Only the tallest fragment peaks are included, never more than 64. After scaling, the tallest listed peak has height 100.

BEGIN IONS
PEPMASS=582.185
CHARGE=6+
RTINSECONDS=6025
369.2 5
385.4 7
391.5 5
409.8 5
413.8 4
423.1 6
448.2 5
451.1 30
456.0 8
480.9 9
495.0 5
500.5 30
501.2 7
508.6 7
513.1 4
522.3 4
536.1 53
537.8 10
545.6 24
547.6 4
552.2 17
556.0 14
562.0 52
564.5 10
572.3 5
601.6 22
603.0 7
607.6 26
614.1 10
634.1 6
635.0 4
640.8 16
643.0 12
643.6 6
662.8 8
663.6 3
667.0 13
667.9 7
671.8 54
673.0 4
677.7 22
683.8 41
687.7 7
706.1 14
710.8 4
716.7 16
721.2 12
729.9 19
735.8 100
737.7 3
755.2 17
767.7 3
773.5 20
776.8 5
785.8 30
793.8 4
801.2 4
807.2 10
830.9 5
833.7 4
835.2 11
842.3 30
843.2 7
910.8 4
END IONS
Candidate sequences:
1. [TMTpro]-K[TMTpro]YVATLGVEVHPLVFHTNRGPIK[TMTpro] - 99%
Mods: a TMTpro tag on the N-terminus, a TMTpro tag on K1 and a TMTpro tag on K23; Calculated mass: 3487.0649 Da; Intensity explained: 59%; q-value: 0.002; Protein match: GTP-binding nuclear protein Ran (RAN, P62826); Protein positions: 38-60; Organism: Homo sapiens; Measured neutral mass: 3487.066 Da; Residues whose order the peaks leave open: Y2-V3, T5-L6, P12-F15, T17-P21, I22-K23
Fragment assignments: 451.1: b2^2 or y1 | 500.5: b3^2 | 536.1: b4^2 | 545.6: y7^2 | 562.0: y12^3 | 564.5: y2 | 607.6: y13^3 | 614.1: y8^2 | 643.0: b6^2 | 671.8: b7^2 | 683.8: y15^3 | 716.7: y16^3 | 721.2: b8^2 | 735.8: y17^3 | 737.7: b1 | 785.8: b9^2 | 835.2: b10^2 | 842.3: y12^2

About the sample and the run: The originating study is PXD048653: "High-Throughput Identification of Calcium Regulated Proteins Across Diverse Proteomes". Sample organism: Homo sapiens. Sample details: strain: HEK293T; material: cell lysate, soluble fraction after heating; treatment: thermal gradient 42-62 °C (PISA). Digestion protease: trypsin. Fragment spectra were generated by CID and measured on Orbitrap Eclipse. MS2 resolution: low (0.5 m/z tolerance).